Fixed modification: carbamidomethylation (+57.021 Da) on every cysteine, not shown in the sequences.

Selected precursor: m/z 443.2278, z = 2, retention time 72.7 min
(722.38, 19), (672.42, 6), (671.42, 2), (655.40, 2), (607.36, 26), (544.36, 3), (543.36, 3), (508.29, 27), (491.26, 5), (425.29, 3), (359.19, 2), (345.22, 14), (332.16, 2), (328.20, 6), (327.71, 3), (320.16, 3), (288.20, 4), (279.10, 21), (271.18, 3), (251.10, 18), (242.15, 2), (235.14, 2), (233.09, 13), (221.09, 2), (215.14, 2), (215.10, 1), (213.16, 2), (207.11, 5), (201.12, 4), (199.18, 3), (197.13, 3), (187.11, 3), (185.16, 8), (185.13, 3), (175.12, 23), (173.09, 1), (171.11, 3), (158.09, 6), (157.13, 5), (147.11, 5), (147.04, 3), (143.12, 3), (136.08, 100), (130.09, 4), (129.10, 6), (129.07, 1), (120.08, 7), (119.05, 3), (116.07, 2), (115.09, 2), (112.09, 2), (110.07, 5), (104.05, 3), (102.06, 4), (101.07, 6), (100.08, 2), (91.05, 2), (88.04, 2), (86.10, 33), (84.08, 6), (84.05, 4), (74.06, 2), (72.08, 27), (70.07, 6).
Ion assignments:
ion	m/z
Imm-V	72.08
Imm-L/I	86.10
Imm-D	88.04
Imm-R-17	112.09
Imm-Y	136.08
internal GL-28	143.12
y(1)-17	158.09
internal GL	171.11
y(1)	175.12
internal DV-28	187.11
internal DV	215.10
internal YG	221.09
a(2)	251.10
y(2)-17	271.18
b(2)	279.10
y(2)	288.20
internal VYG	320.16
y(3)-17	328.20
y(3)	345.22
y(4)-17	491.26
y(4)	508.29
y(5)	607.36
y(6)	722.38
Rank 1: YDVYGLR
How sure: confident
Formula: C41H60N10O12; Bond coverage: 6 of 6; Taxon: Caenorhabditis elegans; Measured neutral mass: 884.441 Da

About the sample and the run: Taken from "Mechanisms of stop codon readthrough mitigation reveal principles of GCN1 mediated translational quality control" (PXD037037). Organisms in this study: Caenorhabditis elegans and Homo sapiens. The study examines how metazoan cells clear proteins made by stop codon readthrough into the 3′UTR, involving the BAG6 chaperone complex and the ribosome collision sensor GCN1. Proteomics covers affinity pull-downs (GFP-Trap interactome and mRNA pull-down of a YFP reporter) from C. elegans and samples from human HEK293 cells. Peptides were produced with trypsin as the protease. MS instrument: Q Exactive HF | fragmentation: HCD.